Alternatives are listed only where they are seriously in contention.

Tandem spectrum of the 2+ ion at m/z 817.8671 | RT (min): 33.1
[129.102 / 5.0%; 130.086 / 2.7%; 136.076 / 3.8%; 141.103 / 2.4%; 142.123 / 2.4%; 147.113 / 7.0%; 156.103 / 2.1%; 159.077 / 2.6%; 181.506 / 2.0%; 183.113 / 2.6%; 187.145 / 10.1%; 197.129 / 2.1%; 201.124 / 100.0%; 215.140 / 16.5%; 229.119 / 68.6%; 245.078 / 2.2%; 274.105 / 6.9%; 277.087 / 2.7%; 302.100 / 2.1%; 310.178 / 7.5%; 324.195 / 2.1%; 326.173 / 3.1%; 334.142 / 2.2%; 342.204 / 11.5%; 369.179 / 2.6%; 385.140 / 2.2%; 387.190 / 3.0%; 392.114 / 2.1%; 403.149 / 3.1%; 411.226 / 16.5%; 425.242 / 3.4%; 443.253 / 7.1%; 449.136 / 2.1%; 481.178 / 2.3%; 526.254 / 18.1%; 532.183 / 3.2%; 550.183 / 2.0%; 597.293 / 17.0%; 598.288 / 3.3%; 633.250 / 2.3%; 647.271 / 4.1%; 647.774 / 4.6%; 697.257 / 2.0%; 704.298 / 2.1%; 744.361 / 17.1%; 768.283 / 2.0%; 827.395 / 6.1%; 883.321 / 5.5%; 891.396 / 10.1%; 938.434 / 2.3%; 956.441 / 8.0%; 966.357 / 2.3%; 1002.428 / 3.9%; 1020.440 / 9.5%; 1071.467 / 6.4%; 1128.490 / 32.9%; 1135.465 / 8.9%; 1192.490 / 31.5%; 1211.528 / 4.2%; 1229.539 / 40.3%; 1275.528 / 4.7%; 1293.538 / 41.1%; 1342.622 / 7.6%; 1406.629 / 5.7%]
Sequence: DIITGDEM[Oxidation]FADTYK
Confidence in the match: 99%
Next best: none found
Formula: C71H107N15O27S; Calculated monoisotopic mass: 1633.7182 Da; Precursor mass error: +0.9 ppm; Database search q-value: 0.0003; Neutral mass: 1633.720 Da; Order not fixed by the main ion series: D1-I2
Assignments:
m/z 129.102: y1-18
m/z 130.086: y1-17
m/z 136.076: imm(Y)
m/z 147.113: y1
m/z 159.077: int(TG)
m/z 187.145: int(IT-28)
m/z 197.129: int(IT-18)
m/z 201.124: a2
m/z 215.140: int(IT)
m/z 229.119: b2
m/z 245.078: int(DE)
m/z 274.105: int(TGD)
m/z 277.087: int(EM[Oxidation])
m/z 302.100: int(GDE)
m/z 310.178: y2
m/z 324.195: b3-18
m/z 334.142: int(FAD)
m/z 342.204: b3
m/z 387.190: int(ITGD)
m/z 392.114: int(DEM[Oxidation])
m/z 403.149: int(TGDE)
m/z 411.226: y3
m/z 425.242: b4-18
m/z 443.253: b4
m/z 449.136: int(GDEM[Oxidation])
m/z 481.178: int(M[Oxidation]FAD)
m/z 526.254: y4
m/z 597.293: y5
m/z 647.271: y11^2+
m/z 647.774: y11^2+ M+1
m/z 744.361: y6
m/z 827.395: y7-64
m/z 891.396: y7
m/z 956.441: y8-64
m/z 1002.428: y8-18
m/z 1020.440: y8
m/z 1071.467: y9-64
m/z 1128.490: y10-64
m/z 1135.465: y9
m/z 1192.490: y10
m/z 1229.539: y11-64
m/z 1275.528: y11-18
m/z 1293.538: y11
m/z 1342.622: y12-64
m/z 1406.629: y12

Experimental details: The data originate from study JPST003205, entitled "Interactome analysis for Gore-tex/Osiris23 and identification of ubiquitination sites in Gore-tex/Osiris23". Taxon: Drosophila melanogaster. The peptides result from digestion with trypsin.